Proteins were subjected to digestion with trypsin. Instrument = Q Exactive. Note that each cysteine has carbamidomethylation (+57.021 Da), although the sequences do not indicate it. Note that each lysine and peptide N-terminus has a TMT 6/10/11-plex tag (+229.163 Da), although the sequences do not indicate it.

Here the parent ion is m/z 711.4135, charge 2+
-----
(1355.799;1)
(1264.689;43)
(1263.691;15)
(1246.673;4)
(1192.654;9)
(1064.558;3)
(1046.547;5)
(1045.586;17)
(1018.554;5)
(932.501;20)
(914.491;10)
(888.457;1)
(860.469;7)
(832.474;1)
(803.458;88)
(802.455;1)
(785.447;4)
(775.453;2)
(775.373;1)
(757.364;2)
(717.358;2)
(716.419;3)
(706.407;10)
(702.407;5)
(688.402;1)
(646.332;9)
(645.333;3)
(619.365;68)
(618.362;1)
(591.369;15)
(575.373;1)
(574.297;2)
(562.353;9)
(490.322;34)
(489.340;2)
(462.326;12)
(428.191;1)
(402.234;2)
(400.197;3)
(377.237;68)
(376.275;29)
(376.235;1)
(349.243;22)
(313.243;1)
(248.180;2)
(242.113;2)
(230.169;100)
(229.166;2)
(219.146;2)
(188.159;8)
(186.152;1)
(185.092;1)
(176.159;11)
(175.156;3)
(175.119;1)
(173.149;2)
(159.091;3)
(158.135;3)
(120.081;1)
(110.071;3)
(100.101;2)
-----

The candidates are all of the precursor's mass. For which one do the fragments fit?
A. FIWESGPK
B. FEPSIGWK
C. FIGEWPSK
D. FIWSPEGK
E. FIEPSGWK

Result: E, FIEPSGWK.

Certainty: very high
Fragment matches: y1 = 376.275, y2 = 562.353, y4 = 706.407, y5²⁺ = 402.234, y6 = 932.501, y7 = 1045.586, b1 = 377.237, b2 = 490.322, b3 = 619.365, b4 = 716.419, b6 = 860.469, b7 = 1046.547, y4-H2O = 688.402, y6-H2O = 914.491, a1 = 349.243, a2 = 462.326, a3 = 591.369, a6 = 832.474, a7 = 1018.554, precursor-H2O²⁺ = 702.407, int(PS) = 185.092, int(PSG) = 242.113, int(PSGW) = 428.191, immonium F = 120.081, immonium W = 159.091, cleaved tag = 230.169